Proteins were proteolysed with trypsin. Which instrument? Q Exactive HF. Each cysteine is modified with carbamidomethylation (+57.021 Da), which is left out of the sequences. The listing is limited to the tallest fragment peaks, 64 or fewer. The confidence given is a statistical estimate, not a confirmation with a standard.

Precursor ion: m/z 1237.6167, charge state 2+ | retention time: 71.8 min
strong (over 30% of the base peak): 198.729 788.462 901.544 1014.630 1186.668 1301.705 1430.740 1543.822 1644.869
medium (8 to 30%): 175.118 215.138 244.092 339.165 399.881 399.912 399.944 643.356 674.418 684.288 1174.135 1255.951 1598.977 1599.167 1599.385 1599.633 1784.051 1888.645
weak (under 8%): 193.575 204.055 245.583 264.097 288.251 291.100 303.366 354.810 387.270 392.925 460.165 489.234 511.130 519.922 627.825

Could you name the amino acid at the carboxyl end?
R, that is, arginine.

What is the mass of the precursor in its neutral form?
2473.219 Da, i.e. (m/z − 1.00728) × 2.

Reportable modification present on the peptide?
None to report.

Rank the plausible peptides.
ELNEDTQTLEDGDLLNSSLIVR (confidence 99%)

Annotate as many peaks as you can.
[(175.12, "y1"), (387.27, "y3"), (674.42, "y6"), (788.46, "y7"), (901.54, "y8"), (1014.63, "y9"), (1186.67, "y11"), (1301.71, "y12"), (1430.74, "y13"), (1543.82, "y14"), (1644.87, "y15"), (339.17, "b3-H2O"), (684.29, "b6-H2O"), (215.14, "a2"), (244.09, "int. NE"), (460.17, "int. NEDT")]

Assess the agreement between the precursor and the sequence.
The mass error is +0.2 ppm, as the calculated m/z is 1237.6165.

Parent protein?
NSFL1 cofactor p47 (G4VAK6), residues 371 to 392.

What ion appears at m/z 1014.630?
The signal at m/z 1014.630 is annotated y9: the last 9 residues (LLNSSLIVR), charge 1+.